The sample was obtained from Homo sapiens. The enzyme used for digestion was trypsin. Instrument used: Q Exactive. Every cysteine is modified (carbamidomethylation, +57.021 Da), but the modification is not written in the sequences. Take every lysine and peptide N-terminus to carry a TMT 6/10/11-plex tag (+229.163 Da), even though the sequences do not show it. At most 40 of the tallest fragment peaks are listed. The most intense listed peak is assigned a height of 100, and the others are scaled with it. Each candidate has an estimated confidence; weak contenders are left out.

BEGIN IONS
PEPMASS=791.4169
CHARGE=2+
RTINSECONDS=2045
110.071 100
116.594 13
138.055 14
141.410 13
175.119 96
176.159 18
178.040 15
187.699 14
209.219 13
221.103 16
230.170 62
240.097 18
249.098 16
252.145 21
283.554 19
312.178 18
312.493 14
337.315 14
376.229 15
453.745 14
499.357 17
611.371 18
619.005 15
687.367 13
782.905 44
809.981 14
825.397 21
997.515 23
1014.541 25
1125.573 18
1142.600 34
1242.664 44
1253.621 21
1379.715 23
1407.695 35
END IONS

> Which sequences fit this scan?
LREEEQQQHR, very high, 99%

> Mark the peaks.
110.07 -> Imm-H, 175.12 -> y1, 230.17 -> cleaved tag, 782.91 -> prec-NH3(2+), 1142.60 -> b7, 1014.54 -> b6, 997.52 -> b6-NH3, 1253.62 -> b8-NH3, 825.40 -> y6, 1125.57 -> b7-NH3, 611.37 -> b3-NH3, 312.18 -> y2, 499.36 -> b2

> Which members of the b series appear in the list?
b2, b6 and b7.

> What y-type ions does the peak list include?
y1, y2 and y6.

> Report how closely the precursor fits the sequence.
Calculated m/z 791.4184 implies an error of -1.9 ppm.

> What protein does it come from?
Inner nuclear membrane protein Man1 (LEMD3, Q9Y2U8), residues 46 to 55.